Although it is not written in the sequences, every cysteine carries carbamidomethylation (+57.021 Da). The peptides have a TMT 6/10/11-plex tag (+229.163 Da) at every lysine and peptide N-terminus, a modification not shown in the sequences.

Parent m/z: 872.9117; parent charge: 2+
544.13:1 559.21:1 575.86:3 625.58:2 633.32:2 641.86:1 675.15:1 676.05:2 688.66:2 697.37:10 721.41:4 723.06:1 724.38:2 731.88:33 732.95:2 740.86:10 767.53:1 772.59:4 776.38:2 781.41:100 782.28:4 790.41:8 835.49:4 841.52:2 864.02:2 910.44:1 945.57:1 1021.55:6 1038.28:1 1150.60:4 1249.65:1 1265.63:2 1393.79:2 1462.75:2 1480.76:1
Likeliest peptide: FCALNWEDQSVF
Chance of being right: 0.90
Modifications: only the fixed ones
Calculated mass: 1743.8129 Da
Error: -2.3 ppm
Bond coverage: 7 of 11
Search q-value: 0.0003
Protein's organism: Rattus norvegicus
Termini: one end was not made by the enzyme
Assignments:
b9++ 697.37
b4 721.41
b10++ 740.86
b5 835.49
b6 1021.55
b7 1150.60
b8 1265.63
b10-H2O 1462.75
b10 1480.76

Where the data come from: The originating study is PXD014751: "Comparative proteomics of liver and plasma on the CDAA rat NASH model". Origin (species): Rattus norvegicus. The sample: strain: Han Wistar (RjHan:WI); time: 12 weeks on diet; diet: CDAA and CSAA animals mixed in one TMT plex. Peptides were generated by digestion with trypsin. Fragmentation: CID; instrument: Orbitrap Fusion Lumos. Low-resolution MS/MS; allow 0.5 m/z on fragment masses.